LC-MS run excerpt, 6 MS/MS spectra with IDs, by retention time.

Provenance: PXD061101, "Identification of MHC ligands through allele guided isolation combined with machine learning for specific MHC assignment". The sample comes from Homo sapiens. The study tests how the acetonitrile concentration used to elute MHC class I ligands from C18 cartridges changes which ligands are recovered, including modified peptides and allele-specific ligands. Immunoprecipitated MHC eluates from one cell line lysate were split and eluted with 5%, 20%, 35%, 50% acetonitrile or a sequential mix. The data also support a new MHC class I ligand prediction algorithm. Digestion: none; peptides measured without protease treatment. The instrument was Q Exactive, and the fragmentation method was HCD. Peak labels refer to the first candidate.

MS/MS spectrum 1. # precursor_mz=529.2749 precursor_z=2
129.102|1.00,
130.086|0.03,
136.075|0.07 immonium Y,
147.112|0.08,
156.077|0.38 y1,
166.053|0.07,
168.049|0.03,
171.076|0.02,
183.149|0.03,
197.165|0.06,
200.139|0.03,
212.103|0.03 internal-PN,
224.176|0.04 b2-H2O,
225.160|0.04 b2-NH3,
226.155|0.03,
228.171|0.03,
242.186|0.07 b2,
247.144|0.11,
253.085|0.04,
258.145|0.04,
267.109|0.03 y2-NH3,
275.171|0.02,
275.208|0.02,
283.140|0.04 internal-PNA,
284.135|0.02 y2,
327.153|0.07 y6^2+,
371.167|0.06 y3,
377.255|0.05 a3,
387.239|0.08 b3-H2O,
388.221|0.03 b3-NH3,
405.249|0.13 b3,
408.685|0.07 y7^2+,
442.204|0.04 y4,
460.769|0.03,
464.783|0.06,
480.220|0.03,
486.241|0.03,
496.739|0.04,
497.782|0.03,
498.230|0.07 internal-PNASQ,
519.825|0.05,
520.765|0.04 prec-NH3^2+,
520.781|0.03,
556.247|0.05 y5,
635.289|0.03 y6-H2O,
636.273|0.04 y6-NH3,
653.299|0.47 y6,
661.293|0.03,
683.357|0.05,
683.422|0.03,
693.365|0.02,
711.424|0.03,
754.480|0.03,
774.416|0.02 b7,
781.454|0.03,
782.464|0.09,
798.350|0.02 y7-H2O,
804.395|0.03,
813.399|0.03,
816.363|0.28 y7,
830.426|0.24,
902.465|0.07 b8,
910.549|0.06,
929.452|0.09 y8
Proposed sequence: KLYPNASQH (confidence 99%)
Formula: C47H72N14O14; Error: +0.0 ppm; Bond coverage: 8 of 8; Taxon: Homo sapiens

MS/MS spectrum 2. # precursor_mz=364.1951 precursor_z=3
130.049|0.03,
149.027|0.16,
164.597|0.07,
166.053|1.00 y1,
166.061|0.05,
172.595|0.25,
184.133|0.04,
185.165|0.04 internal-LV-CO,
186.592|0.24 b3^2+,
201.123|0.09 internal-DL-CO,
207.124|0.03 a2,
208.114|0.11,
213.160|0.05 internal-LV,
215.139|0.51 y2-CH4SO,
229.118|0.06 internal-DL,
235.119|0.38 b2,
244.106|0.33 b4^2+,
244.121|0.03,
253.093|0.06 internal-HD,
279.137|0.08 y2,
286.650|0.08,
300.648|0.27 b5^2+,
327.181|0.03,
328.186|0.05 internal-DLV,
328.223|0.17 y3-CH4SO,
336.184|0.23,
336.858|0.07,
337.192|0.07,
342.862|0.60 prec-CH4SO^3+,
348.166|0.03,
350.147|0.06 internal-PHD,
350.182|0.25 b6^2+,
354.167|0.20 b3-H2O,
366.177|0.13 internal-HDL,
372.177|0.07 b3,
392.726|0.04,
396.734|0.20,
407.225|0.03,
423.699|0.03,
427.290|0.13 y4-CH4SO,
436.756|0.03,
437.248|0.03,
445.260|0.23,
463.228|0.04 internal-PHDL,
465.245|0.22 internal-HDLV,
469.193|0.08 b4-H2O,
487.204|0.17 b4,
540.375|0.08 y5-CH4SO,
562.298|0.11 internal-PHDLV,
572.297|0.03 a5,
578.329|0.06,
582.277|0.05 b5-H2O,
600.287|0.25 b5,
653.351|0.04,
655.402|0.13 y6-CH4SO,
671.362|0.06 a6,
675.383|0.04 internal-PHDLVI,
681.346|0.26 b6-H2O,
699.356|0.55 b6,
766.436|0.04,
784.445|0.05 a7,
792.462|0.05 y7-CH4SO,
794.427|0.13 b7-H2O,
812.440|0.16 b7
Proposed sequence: HPHDLVILM[+15.9949] (confidence 99%)
Formula: C49H79N13O13S; Error: -0.6 ppm; Bond coverage: 7 of 8; Taxon: Homo sapiens

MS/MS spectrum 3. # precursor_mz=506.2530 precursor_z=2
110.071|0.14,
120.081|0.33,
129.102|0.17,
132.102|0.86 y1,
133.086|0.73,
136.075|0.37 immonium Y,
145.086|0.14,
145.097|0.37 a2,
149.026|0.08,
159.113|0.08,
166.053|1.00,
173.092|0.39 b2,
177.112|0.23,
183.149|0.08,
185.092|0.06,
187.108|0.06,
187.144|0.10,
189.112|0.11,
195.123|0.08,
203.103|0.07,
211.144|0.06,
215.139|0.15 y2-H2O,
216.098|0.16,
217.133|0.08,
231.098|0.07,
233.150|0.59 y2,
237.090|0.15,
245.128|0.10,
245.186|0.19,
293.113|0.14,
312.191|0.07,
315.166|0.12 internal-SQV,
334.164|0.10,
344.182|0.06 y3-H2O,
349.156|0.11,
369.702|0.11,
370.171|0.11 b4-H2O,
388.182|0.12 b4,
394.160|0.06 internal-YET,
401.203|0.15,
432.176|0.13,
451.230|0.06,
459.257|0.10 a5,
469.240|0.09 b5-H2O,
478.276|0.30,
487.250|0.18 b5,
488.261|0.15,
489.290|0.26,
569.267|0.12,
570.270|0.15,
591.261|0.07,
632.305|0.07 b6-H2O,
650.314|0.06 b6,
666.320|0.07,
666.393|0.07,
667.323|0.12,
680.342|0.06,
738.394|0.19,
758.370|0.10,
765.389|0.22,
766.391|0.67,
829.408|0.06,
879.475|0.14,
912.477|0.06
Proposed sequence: TASQVYETL (confidence 99%)
Formula: C44H70N10O17; Error: -0.6 ppm; Bond coverage: 6 of 8; Taxon: Homo sapiens

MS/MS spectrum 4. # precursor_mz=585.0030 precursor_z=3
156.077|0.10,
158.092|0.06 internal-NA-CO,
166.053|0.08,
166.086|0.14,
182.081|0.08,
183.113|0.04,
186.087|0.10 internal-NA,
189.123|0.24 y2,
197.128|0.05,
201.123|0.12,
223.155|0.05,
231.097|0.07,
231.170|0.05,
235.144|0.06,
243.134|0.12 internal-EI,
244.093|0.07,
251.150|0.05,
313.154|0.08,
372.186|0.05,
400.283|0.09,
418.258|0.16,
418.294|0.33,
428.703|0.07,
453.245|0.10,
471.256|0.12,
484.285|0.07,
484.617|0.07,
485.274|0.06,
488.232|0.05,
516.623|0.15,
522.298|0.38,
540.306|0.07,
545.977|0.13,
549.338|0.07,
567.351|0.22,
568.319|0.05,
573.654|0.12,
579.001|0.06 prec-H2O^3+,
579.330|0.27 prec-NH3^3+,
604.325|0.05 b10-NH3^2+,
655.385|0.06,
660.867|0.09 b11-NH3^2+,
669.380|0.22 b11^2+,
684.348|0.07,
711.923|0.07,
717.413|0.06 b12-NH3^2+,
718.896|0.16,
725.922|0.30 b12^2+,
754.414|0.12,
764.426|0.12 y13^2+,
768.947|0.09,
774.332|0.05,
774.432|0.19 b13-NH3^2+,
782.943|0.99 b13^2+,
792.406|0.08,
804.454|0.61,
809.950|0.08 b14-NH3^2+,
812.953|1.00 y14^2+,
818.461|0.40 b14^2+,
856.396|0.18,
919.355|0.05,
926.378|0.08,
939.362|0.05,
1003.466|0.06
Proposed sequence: KPSEERVREIIINAV (confidence 90%)
Formula: C76H133N23O24; Error: -1.3 ppm; Bond coverage: 6 of 14; Taxon: Homo sapiens

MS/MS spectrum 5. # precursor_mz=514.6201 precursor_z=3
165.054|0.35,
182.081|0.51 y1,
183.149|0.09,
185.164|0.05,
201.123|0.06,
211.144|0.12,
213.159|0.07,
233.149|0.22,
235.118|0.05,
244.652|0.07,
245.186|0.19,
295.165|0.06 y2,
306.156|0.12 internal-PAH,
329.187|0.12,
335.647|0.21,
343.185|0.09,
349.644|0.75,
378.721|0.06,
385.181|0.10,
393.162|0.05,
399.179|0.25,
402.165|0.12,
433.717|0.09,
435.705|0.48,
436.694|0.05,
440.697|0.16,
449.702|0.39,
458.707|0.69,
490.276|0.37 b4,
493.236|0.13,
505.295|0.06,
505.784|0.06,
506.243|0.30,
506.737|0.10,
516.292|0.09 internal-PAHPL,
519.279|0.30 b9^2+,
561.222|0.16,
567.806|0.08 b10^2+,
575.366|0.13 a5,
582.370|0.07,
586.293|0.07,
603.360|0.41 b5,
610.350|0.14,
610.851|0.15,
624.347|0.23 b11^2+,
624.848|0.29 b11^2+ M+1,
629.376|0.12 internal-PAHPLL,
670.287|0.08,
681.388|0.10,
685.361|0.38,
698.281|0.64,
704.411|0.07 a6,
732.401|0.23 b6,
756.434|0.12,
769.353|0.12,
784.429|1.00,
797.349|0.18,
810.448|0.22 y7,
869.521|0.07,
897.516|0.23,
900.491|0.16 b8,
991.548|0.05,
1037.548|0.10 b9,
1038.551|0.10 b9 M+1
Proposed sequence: RLYGLEPAHPLLY (confidence 99%)
Formula: C74H112N18O18; Error: -1.1 ppm; Bond coverage: 8 of 12; Taxon: Homo sapiens

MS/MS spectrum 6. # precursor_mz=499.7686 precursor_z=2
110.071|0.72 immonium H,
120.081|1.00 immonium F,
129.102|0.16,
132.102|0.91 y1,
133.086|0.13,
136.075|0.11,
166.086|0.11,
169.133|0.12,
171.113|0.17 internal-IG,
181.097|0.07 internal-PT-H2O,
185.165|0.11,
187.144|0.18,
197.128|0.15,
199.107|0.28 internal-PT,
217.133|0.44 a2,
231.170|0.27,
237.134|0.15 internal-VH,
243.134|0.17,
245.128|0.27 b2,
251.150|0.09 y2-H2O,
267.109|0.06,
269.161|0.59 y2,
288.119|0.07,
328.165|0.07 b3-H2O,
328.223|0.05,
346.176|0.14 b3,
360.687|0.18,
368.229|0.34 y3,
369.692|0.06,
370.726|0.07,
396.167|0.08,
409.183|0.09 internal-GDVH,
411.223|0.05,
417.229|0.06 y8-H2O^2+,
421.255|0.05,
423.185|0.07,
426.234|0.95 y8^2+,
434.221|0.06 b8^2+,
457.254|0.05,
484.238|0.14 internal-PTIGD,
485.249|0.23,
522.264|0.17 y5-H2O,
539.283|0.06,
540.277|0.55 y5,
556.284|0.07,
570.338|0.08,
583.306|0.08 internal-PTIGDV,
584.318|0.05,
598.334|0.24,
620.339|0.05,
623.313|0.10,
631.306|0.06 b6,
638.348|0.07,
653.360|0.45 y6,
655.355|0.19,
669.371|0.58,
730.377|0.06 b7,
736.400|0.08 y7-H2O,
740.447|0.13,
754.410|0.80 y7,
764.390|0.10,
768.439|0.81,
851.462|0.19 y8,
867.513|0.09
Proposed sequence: FPTIGDVHL (confidence 99%)
Formula: C47H71N11O13; Error: -0.6 ppm; Bond coverage: 7 of 8; Taxon: Homo sapiens